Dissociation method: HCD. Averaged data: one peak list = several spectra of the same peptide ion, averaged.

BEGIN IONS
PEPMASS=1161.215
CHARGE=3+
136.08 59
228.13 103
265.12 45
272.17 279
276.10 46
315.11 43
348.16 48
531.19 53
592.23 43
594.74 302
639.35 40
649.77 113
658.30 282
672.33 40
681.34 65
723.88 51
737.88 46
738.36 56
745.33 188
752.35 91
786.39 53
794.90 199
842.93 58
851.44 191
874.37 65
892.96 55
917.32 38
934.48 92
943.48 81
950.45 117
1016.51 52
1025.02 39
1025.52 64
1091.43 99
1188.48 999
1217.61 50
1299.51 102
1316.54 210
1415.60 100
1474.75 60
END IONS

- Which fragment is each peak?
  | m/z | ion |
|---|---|
| 272.17 | y2 +PR |
| 658.30 | y5 +PC(+57.02)E |
| 745.33 | y6 +S |
| 874.37 | y7 +E |
| 1091.43 | y9 +GC(+57.02) |
| 1188.48 | y10 +P |
| 594.74 | y10^2 |
| 1316.54 | y11 +Q |
| 1415.60 | y12 +V |
| 752.35 | b6 |
| 950.45 | b8 +PT |
| 1217.61 | b11 +PGL |
| 681.34 | b13^2 +SG |
| 1474.75 | b14 +I |
| 737.88 | b14^2 |
| 794.90 | b15^2 +N |
| 851.44 | b16^2 +L |
| 1299.51 | y11-NH3 |
| 649.77 | y11-H2O^2 |
| 672.33 | b13-H2O^2 |
| 786.39 | b15-NH3^2 |
| 842.93 | b16-NH3^2 |
| 892.96 | b17-H2O^2 |
| 943.48 | b18-H2O^2 |
| 1025.02 | b19-H2O^2 |
| 228.13 | internal LN |
| 265.12 | internal TY |
| 315.11 | internal PGC(+57.02) |
| 531.19 | internal PGC(+57.02)ES |
| 136.08 | immonium Y |
| 1025.52 | b19-H2O^2 M+1 |

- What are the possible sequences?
  LLNNC(+57.02)HPTPGLSGINLTTYVQPGC(+57.02)ESPC(+57.02)EPR
Probability: 99%

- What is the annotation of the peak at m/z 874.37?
  mz=874.37; ion=y7; description=the last 7 residues (ESPCEPR), charge 1+